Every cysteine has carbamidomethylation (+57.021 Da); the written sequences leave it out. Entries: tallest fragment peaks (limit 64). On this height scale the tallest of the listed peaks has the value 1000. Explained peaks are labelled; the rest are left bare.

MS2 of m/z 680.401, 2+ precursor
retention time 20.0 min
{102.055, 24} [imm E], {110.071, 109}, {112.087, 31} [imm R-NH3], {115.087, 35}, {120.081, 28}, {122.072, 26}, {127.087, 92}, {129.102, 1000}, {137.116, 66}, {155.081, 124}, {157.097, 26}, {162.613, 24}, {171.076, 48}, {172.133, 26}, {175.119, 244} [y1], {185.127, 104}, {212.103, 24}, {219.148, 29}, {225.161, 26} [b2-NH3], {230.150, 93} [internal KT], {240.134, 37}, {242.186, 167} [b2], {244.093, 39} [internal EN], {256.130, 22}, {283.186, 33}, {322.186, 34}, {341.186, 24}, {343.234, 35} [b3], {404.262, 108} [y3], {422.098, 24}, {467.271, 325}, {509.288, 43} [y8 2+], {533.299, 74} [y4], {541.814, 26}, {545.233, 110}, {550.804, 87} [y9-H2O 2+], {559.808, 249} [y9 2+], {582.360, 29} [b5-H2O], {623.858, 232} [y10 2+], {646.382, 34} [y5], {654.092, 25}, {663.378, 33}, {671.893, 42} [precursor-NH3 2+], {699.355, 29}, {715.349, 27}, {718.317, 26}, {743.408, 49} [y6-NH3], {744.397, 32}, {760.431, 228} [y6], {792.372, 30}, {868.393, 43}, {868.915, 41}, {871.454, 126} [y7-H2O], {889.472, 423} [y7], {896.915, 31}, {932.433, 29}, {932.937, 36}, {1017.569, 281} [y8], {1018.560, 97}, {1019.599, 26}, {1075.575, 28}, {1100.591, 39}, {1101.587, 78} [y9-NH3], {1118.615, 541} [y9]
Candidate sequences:
1. LKTKENLEKTR | confident, 99%
Chemical formula: C58H106N18O19; From protein: Caveolae-associated protein 1 (CAVIN1, Q6NZI2); Residues: 257-267; Precursor neutral mass: 1358.787 Da

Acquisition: The sample material stems from Homo sapiens. Experimental condition: material: breast tumour tissue (FFPE) spiked with super-SILAC mix. The protein sample was treated with trypsin for digestion. Fragmentation by HCD.